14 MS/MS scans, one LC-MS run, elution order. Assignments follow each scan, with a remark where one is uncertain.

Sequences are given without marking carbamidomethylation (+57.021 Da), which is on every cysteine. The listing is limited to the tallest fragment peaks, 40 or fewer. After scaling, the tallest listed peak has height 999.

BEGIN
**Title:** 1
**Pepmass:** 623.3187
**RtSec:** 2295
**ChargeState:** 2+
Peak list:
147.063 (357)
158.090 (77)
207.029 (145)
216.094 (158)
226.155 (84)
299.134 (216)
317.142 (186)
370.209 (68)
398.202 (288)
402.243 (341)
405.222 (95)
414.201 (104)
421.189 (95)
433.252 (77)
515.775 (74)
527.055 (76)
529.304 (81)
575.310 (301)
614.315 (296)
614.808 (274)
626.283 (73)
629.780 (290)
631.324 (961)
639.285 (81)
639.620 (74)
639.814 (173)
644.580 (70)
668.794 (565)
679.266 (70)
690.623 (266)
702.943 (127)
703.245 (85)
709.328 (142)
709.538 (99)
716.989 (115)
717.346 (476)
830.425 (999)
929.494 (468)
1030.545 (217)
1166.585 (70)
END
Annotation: b3+ at 216.094; y2-H2O+ at 226.155; b4-H2O+ at 299.134; b4+ at 317.142; b5-H2O+ at 398.202; y9++ at 515.775; b6+ at 529.304; precursor-H2O++ at 614.315; precursor-NH3++ at 614.808; y6+ at 717.346; y7+ at 830.425; y8+ at 929.494; y9+ at 1030.545
Sequence: SGATVIETNEPK - 0.90
Protein: Cysteine synthase A (CPM_0855, A0A1N5U8Y7); Observed mass: 1244.623 Da

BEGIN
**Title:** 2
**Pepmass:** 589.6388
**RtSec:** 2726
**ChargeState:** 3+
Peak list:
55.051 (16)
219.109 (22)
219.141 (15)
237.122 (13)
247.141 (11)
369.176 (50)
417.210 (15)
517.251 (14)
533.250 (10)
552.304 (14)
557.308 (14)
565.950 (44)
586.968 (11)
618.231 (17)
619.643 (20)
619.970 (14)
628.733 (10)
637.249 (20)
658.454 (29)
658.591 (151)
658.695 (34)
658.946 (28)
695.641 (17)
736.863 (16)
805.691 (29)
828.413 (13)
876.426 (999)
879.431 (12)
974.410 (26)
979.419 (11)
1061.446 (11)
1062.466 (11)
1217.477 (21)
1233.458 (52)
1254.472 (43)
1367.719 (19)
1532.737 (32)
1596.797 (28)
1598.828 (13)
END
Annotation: y6-H2O+ at 557.308; b8+ at 828.413; y14+ at 1367.719; y16+ at 1596.797
Sequence: LGNDSELVLHGGGNASVK - 0.60; alternatively anything else - 0.40
Observed mass: 1765.895 Da

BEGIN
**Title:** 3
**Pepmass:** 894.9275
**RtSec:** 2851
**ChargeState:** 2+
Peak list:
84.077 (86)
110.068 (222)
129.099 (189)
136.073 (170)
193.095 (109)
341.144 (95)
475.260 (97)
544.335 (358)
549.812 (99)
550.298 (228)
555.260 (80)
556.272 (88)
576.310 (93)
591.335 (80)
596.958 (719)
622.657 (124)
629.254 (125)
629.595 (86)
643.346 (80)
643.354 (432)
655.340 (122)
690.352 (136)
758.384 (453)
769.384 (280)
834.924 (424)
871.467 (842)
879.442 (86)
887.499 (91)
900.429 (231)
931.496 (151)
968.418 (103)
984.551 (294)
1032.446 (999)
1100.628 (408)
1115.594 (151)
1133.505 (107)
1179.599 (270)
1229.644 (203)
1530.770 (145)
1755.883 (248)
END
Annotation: y4+ at 475.260; y5+ at 576.310; y6+ at 690.352; y8+ at 931.496; b8-H2O+ at 968.418; y13+ at 1530.770
Sequence: EEGYEHIQLNTNSVR - 0.90
Protein: Molybdenum cofactor biosynthesis protein A (CPM_1325, A0A1N5VD32); Observed mass: 1787.840 Da

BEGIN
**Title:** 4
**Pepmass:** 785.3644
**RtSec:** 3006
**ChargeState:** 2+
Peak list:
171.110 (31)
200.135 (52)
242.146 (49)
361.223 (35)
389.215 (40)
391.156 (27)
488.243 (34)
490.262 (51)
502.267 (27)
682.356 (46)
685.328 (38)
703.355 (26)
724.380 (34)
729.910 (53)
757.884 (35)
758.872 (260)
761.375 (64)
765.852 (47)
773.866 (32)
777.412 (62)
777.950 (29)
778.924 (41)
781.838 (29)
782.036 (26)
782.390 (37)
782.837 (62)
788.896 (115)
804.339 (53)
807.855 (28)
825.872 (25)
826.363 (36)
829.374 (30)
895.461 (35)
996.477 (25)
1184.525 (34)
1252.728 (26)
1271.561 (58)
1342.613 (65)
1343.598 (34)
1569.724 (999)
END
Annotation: y8+ at 826.363; y10+ at 996.477; y12+ at 1184.525; y13+ at 1271.561; y14+ at 1342.613; precursor+ at 1569.724
Sequence: NIASGMGLSGEAYGDK - 0.90
Protein: prolyl oligopeptidase (CSP5_0260, A0A1N5SK18); Observed mass: 1568.714 Da

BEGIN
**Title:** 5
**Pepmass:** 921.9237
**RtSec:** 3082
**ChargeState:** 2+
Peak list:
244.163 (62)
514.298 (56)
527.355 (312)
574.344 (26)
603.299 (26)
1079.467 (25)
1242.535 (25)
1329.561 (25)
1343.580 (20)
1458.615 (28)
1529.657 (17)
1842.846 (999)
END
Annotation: y4+ at 514.298; y9+ at 1079.467; y10+ at 1242.535; b12+ at 1329.561; y11+ at 1343.580; y12+ at 1458.615; y13+ at 1529.657; precursor+ at 1842.846
Sequence: VITADTYDDDGYPIER - 0.90
Protein: DNA-directed RNA polymerase subunit Rpo1N (rpo1N, A0A1R4A8L9); Observed mass: 1841.833 Da

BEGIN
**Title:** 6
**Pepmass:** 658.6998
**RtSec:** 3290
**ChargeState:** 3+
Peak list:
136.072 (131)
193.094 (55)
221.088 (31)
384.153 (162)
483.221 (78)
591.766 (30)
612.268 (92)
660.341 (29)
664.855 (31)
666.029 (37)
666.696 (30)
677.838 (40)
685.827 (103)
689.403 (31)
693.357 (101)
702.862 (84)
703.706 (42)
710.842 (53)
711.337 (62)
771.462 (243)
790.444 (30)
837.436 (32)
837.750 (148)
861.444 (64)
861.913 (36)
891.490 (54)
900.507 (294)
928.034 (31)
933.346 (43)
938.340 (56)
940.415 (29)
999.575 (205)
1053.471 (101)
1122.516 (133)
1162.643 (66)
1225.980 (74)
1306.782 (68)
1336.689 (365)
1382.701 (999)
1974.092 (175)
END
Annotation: y7+ at 689.403; y8+ at 790.444; y9+ at 891.490; b19++ at 900.507; b15-NH3+ at 1382.701; precursor+ at 1974.092
Sequence: ESGTGKPISLITTGGTIVSR - 0.60; alternatively anything else - 0.40
Observed mass: 1973.078 Da

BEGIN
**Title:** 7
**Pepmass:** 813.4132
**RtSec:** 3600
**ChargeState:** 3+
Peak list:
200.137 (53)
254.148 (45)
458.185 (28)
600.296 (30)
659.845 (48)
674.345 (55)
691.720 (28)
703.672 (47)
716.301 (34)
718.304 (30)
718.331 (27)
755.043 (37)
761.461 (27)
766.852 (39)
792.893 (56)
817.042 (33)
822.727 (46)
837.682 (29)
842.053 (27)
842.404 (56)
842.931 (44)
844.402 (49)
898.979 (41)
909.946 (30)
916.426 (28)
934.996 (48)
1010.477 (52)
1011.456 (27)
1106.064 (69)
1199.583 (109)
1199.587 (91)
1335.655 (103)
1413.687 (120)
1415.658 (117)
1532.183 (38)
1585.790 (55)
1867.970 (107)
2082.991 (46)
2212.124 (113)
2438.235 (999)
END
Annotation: a2+ at 200.137; b4+ at 458.185; y10++ at 600.296; y15++ at 792.893; y17++ at 898.979; y21++ at 1106.064; y10+ at 1199.583; y12+ at 1413.687; y18+ at 1867.970; precursor+ at 2438.235
Sequence: NIDDIALVGGGTIPDEDKPELEK - 0.90
Protein: Isobutyryl-CoA mutase subunit B (CPM_0921, A0A1N5UFU0); Observed mass: 2437.218 Da

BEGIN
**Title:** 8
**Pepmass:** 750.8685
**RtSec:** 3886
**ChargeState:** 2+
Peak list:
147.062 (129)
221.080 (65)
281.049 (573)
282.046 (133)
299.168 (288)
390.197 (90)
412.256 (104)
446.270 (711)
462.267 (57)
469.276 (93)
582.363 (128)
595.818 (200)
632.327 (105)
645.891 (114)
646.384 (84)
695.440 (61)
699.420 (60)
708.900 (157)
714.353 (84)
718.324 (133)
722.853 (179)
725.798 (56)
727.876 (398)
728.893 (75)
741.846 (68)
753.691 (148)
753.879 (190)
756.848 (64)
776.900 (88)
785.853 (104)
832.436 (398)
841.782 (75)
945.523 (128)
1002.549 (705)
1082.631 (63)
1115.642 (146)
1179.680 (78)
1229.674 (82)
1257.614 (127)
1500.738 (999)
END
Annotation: y10+ at 1257.614; precursor+ at 1500.738
Sequence: SGVPEELEWLGER - 0.60; alternatively anything else - 0.40
Observed mass: 1499.722 Da

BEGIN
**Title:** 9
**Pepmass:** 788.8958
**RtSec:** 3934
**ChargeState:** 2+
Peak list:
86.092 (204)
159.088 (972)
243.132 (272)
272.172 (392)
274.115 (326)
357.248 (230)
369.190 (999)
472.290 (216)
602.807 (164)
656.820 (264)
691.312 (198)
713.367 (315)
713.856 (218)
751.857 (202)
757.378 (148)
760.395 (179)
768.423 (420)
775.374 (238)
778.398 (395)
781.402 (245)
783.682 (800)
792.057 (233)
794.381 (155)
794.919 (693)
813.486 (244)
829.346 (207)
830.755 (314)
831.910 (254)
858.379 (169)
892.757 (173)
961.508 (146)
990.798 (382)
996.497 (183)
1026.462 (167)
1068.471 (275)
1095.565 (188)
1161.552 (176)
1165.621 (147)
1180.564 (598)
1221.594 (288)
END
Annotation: b2+ at 243.132; y3+ at 357.248; y9+ at 961.508; y11+ at 1221.594
Sequence: ELIEMSESLGMPLK - 0.90
Observed mass: 1575.777 Da

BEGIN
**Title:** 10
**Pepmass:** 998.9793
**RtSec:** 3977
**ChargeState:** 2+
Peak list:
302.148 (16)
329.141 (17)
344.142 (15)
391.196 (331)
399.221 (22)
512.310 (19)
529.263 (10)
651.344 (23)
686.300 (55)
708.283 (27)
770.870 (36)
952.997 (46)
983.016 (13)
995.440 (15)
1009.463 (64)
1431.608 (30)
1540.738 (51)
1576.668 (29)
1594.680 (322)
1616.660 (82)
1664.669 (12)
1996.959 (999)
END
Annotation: b3+ at 344.142; y13++ at 770.870; y13+ at 1540.738; precursor+ at 1996.959
Sequence: VEDLPFNESEFDVVTTR - 0.60; alternatively anything else - 0.40
Observed mass: 1995.944 Da

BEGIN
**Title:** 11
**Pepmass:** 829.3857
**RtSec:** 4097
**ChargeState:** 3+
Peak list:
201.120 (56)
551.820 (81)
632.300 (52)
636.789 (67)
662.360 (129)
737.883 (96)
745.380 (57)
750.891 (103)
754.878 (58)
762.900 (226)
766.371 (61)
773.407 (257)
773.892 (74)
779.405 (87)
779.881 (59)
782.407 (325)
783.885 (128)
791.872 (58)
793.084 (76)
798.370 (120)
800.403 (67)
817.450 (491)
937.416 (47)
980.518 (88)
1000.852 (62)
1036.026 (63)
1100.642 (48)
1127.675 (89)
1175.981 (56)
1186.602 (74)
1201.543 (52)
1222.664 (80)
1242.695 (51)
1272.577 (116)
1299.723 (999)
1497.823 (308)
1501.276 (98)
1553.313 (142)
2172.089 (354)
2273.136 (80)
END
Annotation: y6+ at 632.300; y7+ at 745.380
Sequence: GLDIVNYPYDEETMTIDVDGAR - 0.60; alternatively anything else - 0.40
Observed mass: 2485.135 Da

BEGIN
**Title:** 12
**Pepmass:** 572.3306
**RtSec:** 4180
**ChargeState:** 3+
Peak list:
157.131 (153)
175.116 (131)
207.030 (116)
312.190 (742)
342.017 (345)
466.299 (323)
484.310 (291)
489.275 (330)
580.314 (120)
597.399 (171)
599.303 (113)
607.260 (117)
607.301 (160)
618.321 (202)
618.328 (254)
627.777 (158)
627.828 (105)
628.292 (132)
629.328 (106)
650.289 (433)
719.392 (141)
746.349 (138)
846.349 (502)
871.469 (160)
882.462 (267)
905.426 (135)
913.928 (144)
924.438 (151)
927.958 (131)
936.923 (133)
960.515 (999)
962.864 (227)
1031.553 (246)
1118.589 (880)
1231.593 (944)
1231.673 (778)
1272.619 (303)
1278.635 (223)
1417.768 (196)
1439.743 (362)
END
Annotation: a2+ at 157.131; y1+ at 175.116; b5-H2O+ at 466.299; b5+ at 484.310; y4+ at 489.275; b6+ at 597.399; y5+ at 618.321; y9+ at 960.515; y10+ at 1031.553; y11+ at 1118.589; y12+ at 1231.673; y14+ at 1417.768
Sequence: ALISVISAGTALESINR - 0.99
Observed mass: 1713.970 Da

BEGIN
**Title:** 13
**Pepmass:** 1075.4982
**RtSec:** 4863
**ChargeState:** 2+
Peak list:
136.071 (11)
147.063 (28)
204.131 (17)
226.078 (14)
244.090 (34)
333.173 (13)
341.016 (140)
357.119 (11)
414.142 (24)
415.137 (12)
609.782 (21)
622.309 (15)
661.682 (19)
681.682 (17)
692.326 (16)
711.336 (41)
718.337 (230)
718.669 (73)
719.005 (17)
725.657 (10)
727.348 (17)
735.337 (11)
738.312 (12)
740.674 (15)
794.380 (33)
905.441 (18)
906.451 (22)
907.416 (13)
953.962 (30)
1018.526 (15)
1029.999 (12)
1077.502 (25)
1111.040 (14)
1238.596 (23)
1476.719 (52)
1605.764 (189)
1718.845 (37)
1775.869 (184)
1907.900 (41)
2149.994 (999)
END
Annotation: b2+ at 244.090; b4-H2O+ at 414.142; y14-H2O++ at 794.380; y8+ at 905.441; y17++ at 953.962; y9+ at 1018.526; y13+ at 1476.719; y14+ at 1605.764; y15+ at 1718.845; y16+ at 1775.869; precursor+ at 2149.994
Sequence: ENMGIESFSHLAQELMEGK - 0.99
Protein: Large ribosomal subunit protein uL30 (rpl30, A0A1N5VX48); Observed mass: 2148.982 Da

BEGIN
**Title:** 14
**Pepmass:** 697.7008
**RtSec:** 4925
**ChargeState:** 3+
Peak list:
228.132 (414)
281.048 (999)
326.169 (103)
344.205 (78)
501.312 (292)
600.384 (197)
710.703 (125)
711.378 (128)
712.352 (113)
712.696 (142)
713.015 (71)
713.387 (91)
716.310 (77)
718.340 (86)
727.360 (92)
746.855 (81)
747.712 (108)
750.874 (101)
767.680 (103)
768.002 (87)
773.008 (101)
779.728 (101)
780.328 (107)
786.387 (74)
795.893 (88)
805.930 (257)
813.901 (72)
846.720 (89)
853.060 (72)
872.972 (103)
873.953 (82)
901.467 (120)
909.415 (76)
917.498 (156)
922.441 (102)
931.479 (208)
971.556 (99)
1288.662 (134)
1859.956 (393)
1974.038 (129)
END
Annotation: y5+ at 501.312; y6+ at 600.384; y9+ at 971.556
Sequence: YMISNGINNLEELVGVAVR - 0.60; alternatively anything else - 0.40
Observed mass: 2090.081 Da

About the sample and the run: Sample origin: Cuniculiplasma divulgatum. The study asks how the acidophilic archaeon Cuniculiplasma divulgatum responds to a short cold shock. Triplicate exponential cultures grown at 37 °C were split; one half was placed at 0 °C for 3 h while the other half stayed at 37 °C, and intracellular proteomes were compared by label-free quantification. The sample: strain: S5 (JCM 30642T); material: cells; medium: modified DSMZ medium 88. Proteolysis was carried out with trypsin.